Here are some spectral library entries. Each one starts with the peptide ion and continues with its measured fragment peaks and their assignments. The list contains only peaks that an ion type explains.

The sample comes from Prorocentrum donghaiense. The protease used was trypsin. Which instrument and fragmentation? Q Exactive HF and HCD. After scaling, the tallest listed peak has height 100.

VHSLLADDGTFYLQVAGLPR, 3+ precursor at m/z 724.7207
101.07 [20.2] Imm-Q
110.07 [15.5] Imm-H
120.08 [100.0] Imm-F
136.08 [92.6] Imm-Y
157.13 [11.0] internal LA-CO
171.11 [6.8] internal VA
173.13 [18.3] internal SL-CO
175.12 [26.7] y1
185.13 [17.7] internal LA
200.14 [11.3] internal QV-CO
201.12 [11.2] internal SL
211.14 [6.9] internal LP
214.15 [14.8] internal LQ-CO
228.13 [18.4] internal QV
237.13 [14.4] b2
242.15 [19.4] internal LQ
255.14 [20.1] y2-NH3
268.16 [25.7] internal GLP
272.17 [26.7] y2
298.21 [8.3] internal LLA
299.17 [10.1] internal QVA
385.26 [7.5] y3
412.26 [12.0] internal LQVA
442.28 [38.4] y4
513.31 [49.7] y5
550.34 [7.0] b5
612.38 [32.2] y6
740.44 [33.6] y7
836.50 [19.0] y8-NH3
853.52 [22.3] y8
991.48 [15.3] b10-H2O
1009.49 [6.9] b10
1016.59 [10.9] y9
1156.56 [9.9] b11
ID confidence: 99%

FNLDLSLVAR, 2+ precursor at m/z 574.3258
120.08 [100.0] Imm-F
143.12 [3.0] internal VA-CO
158.09 [2.0] y1-NH3
171.11 [2.1] internal VA
175.12 [12.2] y1
183.11 [2.0] internal LS-H2O
201.12 [2.5] internal LS
234.12 [6.3] a2
245.09 [8.3] b2-NH3
262.12 [23.6] b2
345.22 [1.9] y3
458.31 [1.7] y4
545.34 [10.4] y5
586.29 [1.7] b5-NH3
658.42 [13.4] y6
773.45 [14.5] y7
886.53 [13.0] y8
ID confidence: 99%

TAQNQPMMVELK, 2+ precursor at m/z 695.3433
101.07 [100.0] Imm-Q
129.10 [36.1] y1-H2O
130.09 [16.9] y1-NH3
145.10 [45.2] a2
147.11 [32.1] y1
155.08 [9.3] b2-H2O
173.09 [27.8] b2
260.20 [22.9] y2
284.12 [9.2] b3-NH3
301.15 [14.7] b3
360.14 [14.4] internal PMM
371.17 [6.9] internal QNQ
371.23 [17.7] y3-H2O
389.24 [15.1] y3
415.19 [13.3] b4
459.21 [9.7] internal PMMV
488.31 [15.0] y4
526.23 [6.6] b5-NH3
543.25 [7.2] b5
619.35 [11.1] y5
701.33 [10.3] internal PMMVEL
750.39 [7.1] y6
847.44 [72.3] y7
958.48 [9.6] y8-NH3
1089.54 [13.9] y9
ID confidence: 99%

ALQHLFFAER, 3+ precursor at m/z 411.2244
101.07 [7.3] Imm-Q
110.07 [44.6] Imm-H
112.09 [4.1] Imm-R-NH3
120.08 [100.0] Imm-F
157.13 [76.5] a2
158.09 [9.0] y1-NH3
175.12 [47.8] y1
185.13 [13.6] b2
201.09 [7.5] internal AE
223.15 [9.4] internal HL-CO
233.16 [14.3] internal LF-CO
251.15 [12.3] internal HL
261.16 [4.7] internal LF
266.12 [8.4] internal QH
287.14 [4.6] y2-NH3
304.16 [8.8] y2
348.15 [5.4] internal FAE
358.17 [4.3] y3-NH3
375.20 [28.3] y3
379.21 [10.8] internal LQH
450.24 [5.7] b4
522.26 [36.9] y4
563.33 [6.4] b5
669.33 [42.1] y5
710.39 [2.4] b6
782.42 [43.4] y6
919.47 [7.0] y7
ID confidence: 99%

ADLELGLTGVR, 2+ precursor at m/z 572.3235
102.06 [26.5] Imm-E
158.09 [17.2] y1-NH3
159.08 [31.2] a2
175.12 [89.5] y1
187.07 [55.9] b2
272.16 [23.6] a3
274.19 [15.1] y2
300.15 [55.2] b3
331.21 [52.1] y3
602.36 [52.1] y6
715.44 [38.4] y7
844.49 [100.0] y8
957.57 [16.6] y9
ID confidence: 99%

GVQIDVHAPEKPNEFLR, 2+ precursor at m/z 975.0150
101.07 [12.2] Imm-Q
110.07 [11.4] Imm-H
120.08 [4.3] Imm-F
129.10 [15.0] a2
157.10 [11.1] b2
175.12 [18.0] y1
181.11 [3.7] internal HA-CO
209.10 [13.1] internal HA
228.13 [1.8] internal VQ
237.13 [7.1] internal VH
242.15 [3.0] internal QI
257.16 [1.8] a3
285.15 [38.0] b3
308.17 [8.4] internal VHA
352.16 [3.5] internal DVH
355.20 [3.2] internal PEK
357.17 [13.0] internal QID
423.20 [3.7] internal DVHA
435.27 [6.8] y3
495.26 [3.6] b5-H2O
496.24 [3.6] b5-NH3
513.27 [11.5] b5
584.34 [1.7] a6
612.33 [9.8] b6
669.36 [4.2] y11 2+
718.88 [6.4] y12 2+
749.39 [24.8] b7
775.41 [23.0] y6
776.40 [7.4] y13 2+
792.43 [9.8] a8
802.43 [3.2] b8-H2O
820.43 [39.2] b8
903.51 [13.4] y7
966.50 [3.6] precursor-NH3 2+
1032.56 [3.1] y8
1112.57 [3.8] y9-NH3
1129.60 [100.0] y9
1174.63 [3.5] b11
1200.64 [40.7] y10
1337.69 [33.4] y11
1436.76 [6.7] y12
1551.79 [9.9] y13
ID confidence: 99%